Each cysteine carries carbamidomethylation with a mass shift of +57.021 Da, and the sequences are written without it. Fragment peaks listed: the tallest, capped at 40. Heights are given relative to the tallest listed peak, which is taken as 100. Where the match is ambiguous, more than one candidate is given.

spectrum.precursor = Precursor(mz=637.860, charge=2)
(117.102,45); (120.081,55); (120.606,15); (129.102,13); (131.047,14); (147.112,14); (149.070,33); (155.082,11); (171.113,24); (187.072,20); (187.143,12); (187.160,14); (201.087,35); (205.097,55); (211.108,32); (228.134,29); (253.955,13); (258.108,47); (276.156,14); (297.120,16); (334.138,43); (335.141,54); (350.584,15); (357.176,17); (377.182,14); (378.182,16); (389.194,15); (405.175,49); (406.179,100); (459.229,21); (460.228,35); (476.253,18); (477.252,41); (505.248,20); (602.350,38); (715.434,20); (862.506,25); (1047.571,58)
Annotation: 120.081 immonium F | 129.102 y1-18 | 147.112 y1 | 211.108 b2-17 | 228.134 b2 | 276.156 y2 | 602.350 y6 | 715.434 y7 | 862.506 y8 | 1047.571 y10
Peptide: VQGQFLGGVLEK
ID confidence: confident
Mods: none | Calculated mass: 1273.7030 Da | Matched intensity: 27% | Backbone bonds with an ion: 6 of 11 | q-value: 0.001 | Source protein: Peptidase S49 domain-containing protein (LOC112280451, A0A2K1KUG2) | Protein positions: 295-306 | Species: Physcomitrium patens | Observed mass: 1273.705 Da

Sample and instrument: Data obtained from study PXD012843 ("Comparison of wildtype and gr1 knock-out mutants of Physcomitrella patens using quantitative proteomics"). Origin (species): Physcomitrium patens. Sample details: material: protonema; treatment: low light; mixed genotypes: wild type background (plastid roGFP2 sensor line) and gr1 knockout. Proteolysis was carried out with trypsin. Acquisition: HCD on Q Exactive.